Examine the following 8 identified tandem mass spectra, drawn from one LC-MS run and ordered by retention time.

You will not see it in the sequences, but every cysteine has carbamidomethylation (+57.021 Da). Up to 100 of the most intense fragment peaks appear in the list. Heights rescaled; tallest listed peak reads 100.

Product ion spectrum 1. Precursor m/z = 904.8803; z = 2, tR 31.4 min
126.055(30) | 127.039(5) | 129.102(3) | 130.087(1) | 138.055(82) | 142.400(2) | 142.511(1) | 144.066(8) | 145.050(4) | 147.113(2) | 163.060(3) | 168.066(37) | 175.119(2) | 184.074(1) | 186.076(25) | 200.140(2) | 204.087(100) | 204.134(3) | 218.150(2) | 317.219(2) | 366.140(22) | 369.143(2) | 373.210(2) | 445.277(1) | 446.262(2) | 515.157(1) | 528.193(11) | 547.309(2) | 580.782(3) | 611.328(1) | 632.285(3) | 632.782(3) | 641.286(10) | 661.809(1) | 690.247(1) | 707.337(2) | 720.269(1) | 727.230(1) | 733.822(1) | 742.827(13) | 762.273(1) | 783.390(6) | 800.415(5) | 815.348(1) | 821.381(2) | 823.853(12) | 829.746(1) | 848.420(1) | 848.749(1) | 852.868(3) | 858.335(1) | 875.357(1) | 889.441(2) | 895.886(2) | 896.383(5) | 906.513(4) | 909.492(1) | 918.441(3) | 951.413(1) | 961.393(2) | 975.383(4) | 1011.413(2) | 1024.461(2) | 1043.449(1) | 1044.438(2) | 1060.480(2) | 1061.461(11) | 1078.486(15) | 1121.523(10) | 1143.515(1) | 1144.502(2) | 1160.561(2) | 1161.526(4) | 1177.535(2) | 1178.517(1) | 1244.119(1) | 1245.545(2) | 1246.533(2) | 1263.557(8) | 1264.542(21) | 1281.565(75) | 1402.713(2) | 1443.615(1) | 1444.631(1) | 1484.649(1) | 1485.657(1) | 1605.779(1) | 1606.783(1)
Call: QEN[+730.2644]CTELGK [90%]
Theoretical neutral mass: 1807.7405 Da
Fragment annotation:
- y1, 147.113
- y2, 204.134
- y3, 317.219
- y4, 446.262
- y5, 547.309
- y6, 707.337
- y7, 821.381
- b6, 762.273
- b7, 875.357
- y1-H2O, 129.102
- y1-NH3, 130.087
- b4-NH3, 515.157
- b7-NH3, 858.335
- ox HexNAc fragment, 138.055
- ox HexNAc fragment, 144.066
- ox HexNAc-2H2O, 168.066
- ox HexNAc-H2O, 186.076
- ox HexNAc, 204.087
- ox HexHexNAc, 366.140
- ox Hex2HexNAc, 528.193
- Y1^2, 641.286
- Y2^2, 742.827
- Y3^2, 823.853
- Y0, 1078.486
- Y1, 1281.565
- Y2, 1484.649
- Y2 13C, 1485.657

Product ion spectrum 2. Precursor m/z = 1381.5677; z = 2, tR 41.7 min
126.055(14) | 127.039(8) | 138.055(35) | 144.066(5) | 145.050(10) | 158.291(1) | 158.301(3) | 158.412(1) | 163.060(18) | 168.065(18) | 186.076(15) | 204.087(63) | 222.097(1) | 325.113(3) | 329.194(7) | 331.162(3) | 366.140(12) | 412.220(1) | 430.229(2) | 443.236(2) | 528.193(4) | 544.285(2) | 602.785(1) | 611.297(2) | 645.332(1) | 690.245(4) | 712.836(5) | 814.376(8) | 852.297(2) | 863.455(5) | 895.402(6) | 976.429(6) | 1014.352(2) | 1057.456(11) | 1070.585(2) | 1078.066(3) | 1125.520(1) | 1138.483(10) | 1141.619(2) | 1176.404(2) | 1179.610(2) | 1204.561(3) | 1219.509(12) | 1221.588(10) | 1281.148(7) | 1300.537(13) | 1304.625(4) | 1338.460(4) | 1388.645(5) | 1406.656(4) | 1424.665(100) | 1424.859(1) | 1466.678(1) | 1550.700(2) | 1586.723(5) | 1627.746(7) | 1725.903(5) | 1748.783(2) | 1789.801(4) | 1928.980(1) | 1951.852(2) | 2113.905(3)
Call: LGEYN[+1540.5285]TTNPGR [90%]
Theoretical neutral mass: 2761.1071 Da
Fragment annotation:
- y3, 329.194
- y4, 443.236
- y5, 544.285
- y6, 645.332
- ox HexNAc fragment, 138.055
- ox HexNAc fragment, 144.066
- ox HexNAc-2H2O, 168.065
- ox HexNAc-H2O, 186.076
- ox HexNAc, 204.087
- ox HexHexNAc, 366.140
- ox Hex2HexNAc, 528.193
- Y0^2, 611.297
- Y1^2, 712.836
- Y2^2, 814.376
- Y3^2, 895.402
- Y4^2, 976.429
- Y5^2, 1057.456
- Y0, 1221.588
- Y1, 1424.665
- Y2, 1627.746
- Y3, 1789.801
- Y4, 1951.852
- Y5, 2113.905

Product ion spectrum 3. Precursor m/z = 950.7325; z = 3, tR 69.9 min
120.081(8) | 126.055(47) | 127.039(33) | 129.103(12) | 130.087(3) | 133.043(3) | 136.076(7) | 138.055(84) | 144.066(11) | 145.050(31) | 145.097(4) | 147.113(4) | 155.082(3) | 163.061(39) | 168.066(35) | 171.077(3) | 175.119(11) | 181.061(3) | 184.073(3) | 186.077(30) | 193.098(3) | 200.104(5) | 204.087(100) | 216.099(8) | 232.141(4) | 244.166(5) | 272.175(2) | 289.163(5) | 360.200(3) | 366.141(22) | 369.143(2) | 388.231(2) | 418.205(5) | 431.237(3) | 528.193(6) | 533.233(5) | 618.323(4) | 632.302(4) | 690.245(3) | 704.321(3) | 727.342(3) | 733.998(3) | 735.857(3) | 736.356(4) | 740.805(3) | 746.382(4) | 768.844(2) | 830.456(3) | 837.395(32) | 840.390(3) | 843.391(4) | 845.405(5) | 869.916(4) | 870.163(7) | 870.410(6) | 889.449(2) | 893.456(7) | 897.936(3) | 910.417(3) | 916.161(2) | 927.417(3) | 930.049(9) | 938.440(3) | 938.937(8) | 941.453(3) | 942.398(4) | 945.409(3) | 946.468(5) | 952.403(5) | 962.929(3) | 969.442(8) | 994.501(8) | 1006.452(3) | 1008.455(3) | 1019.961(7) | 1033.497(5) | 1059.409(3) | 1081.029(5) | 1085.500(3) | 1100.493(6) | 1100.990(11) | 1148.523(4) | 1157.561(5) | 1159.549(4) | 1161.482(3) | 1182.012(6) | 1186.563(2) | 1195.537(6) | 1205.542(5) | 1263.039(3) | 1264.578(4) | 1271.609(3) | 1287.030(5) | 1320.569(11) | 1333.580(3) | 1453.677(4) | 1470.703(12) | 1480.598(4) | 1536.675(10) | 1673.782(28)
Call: AQNYTFQTEVNR, glycosylated (about 1378 Da of glycan, composition uncertain), taking the precursor as the M+1 isotope peak [90%]
Fragment annotation:
- y1, 175.119
- y2, 289.163
- y3, 388.231
- y5, 618.323
- y6, 746.382
- y7, 893.456
- y8, 994.501
- y9, 1157.561
- y10, 1271.609
- b2, 200.104
- ox HexNAc fragment, 138.055
- ox HexNAc fragment, 144.066
- ox HexNAc-2H2O, 168.066
- ox HexNAc-H2O, 186.077
- ox HexNAc, 204.087
- ox HexHexNAc, 366.141
- ox Hex2HexNAc, 528.193
- Y0^2, 735.857
- Y1^2, 837.395
- Y2^2, 938.937
- Y3^2, 1019.961
- Y4^2, 1100.990
- Y5^2, 1182.012
- Y0, 1470.703
- Y1, 1673.782
- Imm-F, 120.081
- Imm-Y, 136.076
- Y0^2 13C, 736.356

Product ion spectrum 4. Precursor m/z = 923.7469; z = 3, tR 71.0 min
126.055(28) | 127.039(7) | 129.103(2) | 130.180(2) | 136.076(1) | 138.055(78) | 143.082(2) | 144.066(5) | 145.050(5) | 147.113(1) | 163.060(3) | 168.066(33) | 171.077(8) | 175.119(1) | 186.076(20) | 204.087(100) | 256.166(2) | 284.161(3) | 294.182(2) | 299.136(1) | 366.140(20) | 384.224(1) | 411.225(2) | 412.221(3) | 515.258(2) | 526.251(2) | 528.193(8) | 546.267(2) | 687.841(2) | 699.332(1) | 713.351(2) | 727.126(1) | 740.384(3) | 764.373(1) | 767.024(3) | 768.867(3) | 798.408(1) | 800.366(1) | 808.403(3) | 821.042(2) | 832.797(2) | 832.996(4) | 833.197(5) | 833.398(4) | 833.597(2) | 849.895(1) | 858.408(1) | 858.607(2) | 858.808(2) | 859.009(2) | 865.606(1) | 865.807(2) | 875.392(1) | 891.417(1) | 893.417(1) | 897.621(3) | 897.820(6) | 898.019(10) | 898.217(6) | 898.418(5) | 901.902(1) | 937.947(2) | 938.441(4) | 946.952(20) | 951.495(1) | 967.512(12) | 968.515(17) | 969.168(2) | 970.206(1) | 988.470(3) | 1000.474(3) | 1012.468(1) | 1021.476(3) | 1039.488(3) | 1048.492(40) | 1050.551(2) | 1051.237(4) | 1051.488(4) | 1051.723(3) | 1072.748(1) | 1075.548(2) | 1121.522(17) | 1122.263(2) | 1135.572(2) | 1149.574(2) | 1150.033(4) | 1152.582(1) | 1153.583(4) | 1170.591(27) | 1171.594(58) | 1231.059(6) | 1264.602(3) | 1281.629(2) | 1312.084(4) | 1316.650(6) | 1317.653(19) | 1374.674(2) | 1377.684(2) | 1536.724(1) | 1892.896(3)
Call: N[+876.3223]YTHIDKQEAFHDFK [90%]
Theoretical neutral mass: 2768.2076 Da
Fragment annotation:
- y1, 147.113
- y2, 294.182
- y4, 546.267
- y6, 764.373
- y7, 893.417
- y8, 1021.476
- y9, 1149.574
- y10, 1264.602
- y11, 1377.684
- y13^2, 808.403
- b13^2, 800.366
- y1-H2O, 129.103
- ox HexNAc fragment, 138.055
- ox HexNAc fragment, 144.066
- ox HexNAc-2H2O, 168.066
- ox HexNAc-H2O, 186.076
- ox HexNAc, 204.087
- ox HexHexNAc, 366.140
- ox Hex2HexNAc, 528.193
- Y1^3, 699.332
- Y2^3, 767.024
- Y3^3, 821.042
- Y0^2, 946.952
- Y1^2, 1048.492
- Y1+Fuc^2, 1121.522
- Y2^2, 1150.033
- Y3^2, 1231.059
- Y4^2, 1312.084
- Y0, 1892.896
- int YTHI, 515.258
- Imm-Y, 136.076

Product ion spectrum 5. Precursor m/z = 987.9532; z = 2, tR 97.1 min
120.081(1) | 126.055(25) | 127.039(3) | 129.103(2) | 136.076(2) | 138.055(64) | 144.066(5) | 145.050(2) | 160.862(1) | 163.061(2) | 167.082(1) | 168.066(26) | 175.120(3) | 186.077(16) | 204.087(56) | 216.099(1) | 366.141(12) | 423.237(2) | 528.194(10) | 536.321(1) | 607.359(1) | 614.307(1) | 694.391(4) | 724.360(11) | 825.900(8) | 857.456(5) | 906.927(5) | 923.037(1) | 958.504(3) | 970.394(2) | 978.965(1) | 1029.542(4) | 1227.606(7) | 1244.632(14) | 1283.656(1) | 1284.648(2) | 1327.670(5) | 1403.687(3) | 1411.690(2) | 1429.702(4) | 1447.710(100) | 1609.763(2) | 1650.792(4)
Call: TN[+730.2644]ATYSALTFR [90%]
Theoretical neutral mass: 1973.8841 Da
Fragment annotation:
- y1, 175.120
- y3, 423.237
- y4, 536.321
- y5, 607.359
- y6, 694.391
- y7, 857.456
- y8, 958.504
- y9, 1029.542
- b2, 216.099
- ox HexNAc fragment, 138.055
- ox HexNAc fragment, 144.066
- ox HexNAc-2H2O, 168.066
- ox HexNAc-H2O, 186.077
- ox HexNAc, 204.087
- ox HexHexNAc, 366.141
- ox Hex2HexNAc, 528.194
- Y1^2, 724.360
- Y2^2, 825.900
- Y3^2, 906.927
- Y0, 1244.632
- Y1, 1447.710
- Y2, 1650.792
- Imm-F, 120.081
- Imm-Y, 136.076

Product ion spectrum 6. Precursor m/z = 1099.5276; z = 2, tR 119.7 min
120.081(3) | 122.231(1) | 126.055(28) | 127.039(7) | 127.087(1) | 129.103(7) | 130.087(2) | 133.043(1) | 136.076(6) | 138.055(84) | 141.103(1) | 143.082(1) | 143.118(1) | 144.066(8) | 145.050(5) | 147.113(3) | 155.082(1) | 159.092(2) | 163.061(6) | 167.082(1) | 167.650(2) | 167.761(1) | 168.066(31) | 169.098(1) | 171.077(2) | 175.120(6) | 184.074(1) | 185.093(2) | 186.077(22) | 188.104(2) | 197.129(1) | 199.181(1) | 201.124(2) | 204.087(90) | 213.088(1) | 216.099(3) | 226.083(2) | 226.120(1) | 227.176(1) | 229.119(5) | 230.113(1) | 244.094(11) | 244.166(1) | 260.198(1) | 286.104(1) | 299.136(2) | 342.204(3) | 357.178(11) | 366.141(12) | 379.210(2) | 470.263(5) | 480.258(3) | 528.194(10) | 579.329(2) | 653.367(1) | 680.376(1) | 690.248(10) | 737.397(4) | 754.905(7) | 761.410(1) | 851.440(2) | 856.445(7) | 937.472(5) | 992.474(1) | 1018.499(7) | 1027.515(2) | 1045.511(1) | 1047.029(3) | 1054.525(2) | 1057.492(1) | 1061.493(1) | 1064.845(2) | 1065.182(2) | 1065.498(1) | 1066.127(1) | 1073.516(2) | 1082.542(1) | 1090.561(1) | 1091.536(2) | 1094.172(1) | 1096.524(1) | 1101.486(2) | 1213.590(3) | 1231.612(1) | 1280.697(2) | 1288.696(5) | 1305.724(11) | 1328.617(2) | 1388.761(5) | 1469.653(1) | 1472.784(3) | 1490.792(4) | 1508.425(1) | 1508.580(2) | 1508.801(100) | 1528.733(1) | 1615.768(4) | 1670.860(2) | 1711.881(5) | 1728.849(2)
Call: VELLN[+892.3172]GTVTGFR [90%]
Theoretical neutral mass: 2197.0261 Da | From protein: Juvenile hormone binding protein (101736376, A0A8R2AR89)
Fragment annotation:
- y1, 175.120
- y3, 379.210
- y4, 480.258
- y5, 579.329
- y6, 680.376
- y7, 737.397
- y8, 851.440
- b2, 229.119
- b3, 342.204
- a2, 201.124
- ox HexNAc fragment, 138.055
- ox HexNAc fragment, 144.066
- ox HexNAc-2H2O, 168.066
- ox HexNAc-H2O, 186.077
- ox HexNAc, 204.087
- ox HexHexNAc, 366.141
- ox Hex2HexNAc, 528.194
- Y0^2, 653.367
- Y1^2, 754.905
- Y2^2, 856.445
- Y3^2, 937.472
- Y4^2, 1018.499
- Y0, 1305.724
- Y1, 1508.801
- Y2, 1711.881
- int LL-CO, 199.181
- int LL, 227.176
- int ELLN, 470.263
- Imm-F, 120.081

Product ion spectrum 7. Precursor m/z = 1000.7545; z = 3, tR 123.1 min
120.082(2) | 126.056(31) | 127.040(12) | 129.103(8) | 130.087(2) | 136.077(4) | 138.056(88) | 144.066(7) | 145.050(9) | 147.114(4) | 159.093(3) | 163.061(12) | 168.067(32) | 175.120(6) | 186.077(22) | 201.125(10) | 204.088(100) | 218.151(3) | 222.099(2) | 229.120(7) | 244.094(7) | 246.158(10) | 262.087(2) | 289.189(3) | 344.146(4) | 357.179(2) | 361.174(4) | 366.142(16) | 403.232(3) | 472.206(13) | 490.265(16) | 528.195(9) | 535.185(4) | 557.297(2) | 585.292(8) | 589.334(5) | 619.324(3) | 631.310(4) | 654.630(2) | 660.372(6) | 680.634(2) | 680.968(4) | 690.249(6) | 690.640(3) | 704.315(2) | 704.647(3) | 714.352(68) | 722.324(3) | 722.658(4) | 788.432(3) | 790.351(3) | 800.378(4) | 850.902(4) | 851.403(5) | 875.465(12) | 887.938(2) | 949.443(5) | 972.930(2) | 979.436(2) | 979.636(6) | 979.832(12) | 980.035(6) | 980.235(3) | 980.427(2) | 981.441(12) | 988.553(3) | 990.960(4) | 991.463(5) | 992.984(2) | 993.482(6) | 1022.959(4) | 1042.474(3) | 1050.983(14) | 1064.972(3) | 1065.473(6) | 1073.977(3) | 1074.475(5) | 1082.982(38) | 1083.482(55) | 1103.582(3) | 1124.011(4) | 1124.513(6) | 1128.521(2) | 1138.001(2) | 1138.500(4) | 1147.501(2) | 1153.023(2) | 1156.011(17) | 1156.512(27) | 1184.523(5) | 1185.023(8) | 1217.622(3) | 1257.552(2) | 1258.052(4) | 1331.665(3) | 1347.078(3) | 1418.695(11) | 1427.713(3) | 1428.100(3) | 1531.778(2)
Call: N[+1038.3751]M[+15.9949]TGDPFTFCRPFEAR [90%]
Theoretical neutral mass: 2999.2311 Da | From protein: Bm8 interacting protein 2d-4 (100500751, D5MTP5)
Fragment annotation:
- y1, 175.120
- y2, 246.158
- y5, 619.324
- y11^2, 714.352
- y13^2, 800.378
- y14^2, 850.902
- b2, 262.087
- b5, 535.185
- ox HexNAc fragment, 138.056
- ox HexNAc fragment, 144.066
- ox HexNAc-2H2O, 168.067
- ox HexNAc-H2O, 186.077
- ox HexNAc, 204.088
- ox HexHexNAc, 366.142
- ox Hex2HexNAc, 528.195
- Y0^3, 654.630
- Y1^3, 722.324
- Y0^2, 981.441
- Y1^2, 1082.982
- Y1+Fuc^2, 1156.011
- Y2^2, 1184.523
- Y2+Fuc^2, 1257.552
- Imm-F, 120.082
- Y1^3 13C, 722.658
- y14^2 13C, 851.403
- Y1^2 13C, 1083.482
- Y1+Fuc^2 13C, 1156.512
- Y2^2 13C, 1185.023
- Y2+Fuc^2 13C, 1258.052

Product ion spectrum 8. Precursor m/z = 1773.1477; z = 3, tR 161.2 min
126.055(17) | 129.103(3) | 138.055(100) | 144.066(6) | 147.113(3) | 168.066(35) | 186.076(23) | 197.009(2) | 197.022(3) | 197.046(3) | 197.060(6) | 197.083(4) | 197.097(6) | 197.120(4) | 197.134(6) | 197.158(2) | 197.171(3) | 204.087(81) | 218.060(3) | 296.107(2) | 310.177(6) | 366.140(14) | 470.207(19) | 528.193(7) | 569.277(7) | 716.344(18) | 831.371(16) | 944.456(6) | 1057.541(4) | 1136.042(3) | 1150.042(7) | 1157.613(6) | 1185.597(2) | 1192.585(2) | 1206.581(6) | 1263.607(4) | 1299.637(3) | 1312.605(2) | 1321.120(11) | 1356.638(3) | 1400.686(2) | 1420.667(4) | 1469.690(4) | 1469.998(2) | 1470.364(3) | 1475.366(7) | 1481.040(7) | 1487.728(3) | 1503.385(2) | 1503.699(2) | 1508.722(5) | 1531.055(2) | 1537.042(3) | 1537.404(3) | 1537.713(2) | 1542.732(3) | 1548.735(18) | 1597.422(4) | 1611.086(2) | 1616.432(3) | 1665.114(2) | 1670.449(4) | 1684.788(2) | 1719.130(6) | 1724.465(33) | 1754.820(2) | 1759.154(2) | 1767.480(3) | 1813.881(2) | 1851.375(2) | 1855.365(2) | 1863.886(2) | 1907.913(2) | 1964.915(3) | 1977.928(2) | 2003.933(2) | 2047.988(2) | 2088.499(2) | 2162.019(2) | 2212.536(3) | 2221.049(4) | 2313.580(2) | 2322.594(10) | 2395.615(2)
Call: GCISSVLQGVRPCVGNEYANHINDAQNSTNQLIDFVCYK carrying about 876 Da of N-glycan of unsettled composition [90%]
Fragment annotation:
- y1, 147.113
- y2, 310.177
- y3, 470.207
- y4, 569.277
- y5, 716.344
- y6, 831.371
- y7, 944.456
- y8, 1057.541
- y9, 1185.597
- y10, 1299.637
- y11, 1400.686
- y12, 1487.728
- b2, 218.060
- b11, 1157.613
- b17, 1813.881
- b19, 2047.988
- b20, 2162.019
- b21^2, 1150.042
- b22^2, 1206.581
- b23^2, 1263.607
- b24^2, 1321.120
- b25^2, 1356.638
- b26^2, 1420.667
- y1-H2O, 129.103
- y35-NH3^2, 2003.933
- b24-NH3^2, 1312.605
- b36-NH3^2, 1977.928
- ox HexNAc fragment, 138.055
- ox HexNAc fragment, 144.066
- ox HexNAc-2H2O, 168.066
- ox HexNAc-H2O, 186.076
- ox HexNAc, 204.087
- ox HexHexNAc, 366.140
- ox Hex2HexNAc, 528.193
- Y0^3, 1481.040
- Y1^3, 1548.735
- Y1+Fuc^3, 1597.422
- Y2^3, 1616.432
- Y2+Fuc^3, 1665.114
- Y3^3, 1670.449
- Y4^3, 1724.465
- Y0^2, 2221.049
- Y1^2, 2322.594
- Y1+Fuc^2, 2395.615

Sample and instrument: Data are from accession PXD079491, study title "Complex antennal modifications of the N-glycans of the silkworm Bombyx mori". Sampled organism(s): Bombyx mori. Recorded for this sample: extract: HILIC glycopeptide enrichment, trypsin in-solution digest. The digesting enzyme was trypsin. Setup: Q Exactive HF, HCD.